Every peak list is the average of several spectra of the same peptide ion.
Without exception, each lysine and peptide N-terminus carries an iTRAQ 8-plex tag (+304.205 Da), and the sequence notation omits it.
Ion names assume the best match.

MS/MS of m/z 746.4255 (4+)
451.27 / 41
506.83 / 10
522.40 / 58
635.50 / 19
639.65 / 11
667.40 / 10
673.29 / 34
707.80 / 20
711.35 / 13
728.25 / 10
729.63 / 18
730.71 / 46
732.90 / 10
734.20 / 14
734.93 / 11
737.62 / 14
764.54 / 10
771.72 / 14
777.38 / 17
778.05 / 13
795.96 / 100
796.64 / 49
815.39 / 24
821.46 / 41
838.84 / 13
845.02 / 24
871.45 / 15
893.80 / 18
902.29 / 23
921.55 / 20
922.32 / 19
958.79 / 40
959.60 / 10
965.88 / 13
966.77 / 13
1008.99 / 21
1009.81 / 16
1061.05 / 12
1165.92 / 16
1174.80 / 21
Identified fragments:
y1	451.27
y2	522.40
y3	635.50
b1	737.62
y4	764.54
b8^2+	795.96
b10^2+	902.29
b11^2+	958.79
b12^2+	1008.99
b15^2+	1174.80
Sequence: KFETLSYLPDLTDSELAK - 0.99
Mods: only the fixed ones | Monoisotopic mass: 2981.6729 Da | Intensity explained: 39% | From protein: Ribulose bisphosphate carboxylase small subunit 1A, chloroplastic (RBCS-1A, P10795) | Residues: 66-83 | Residues the ladder does not order: F2-L8, P9-D10, D13-S14

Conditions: Biological source: Arabidopsis thaliana. The experiment used CID for fragmentation. Expect fragment mass errors of up to 0.5 m/z.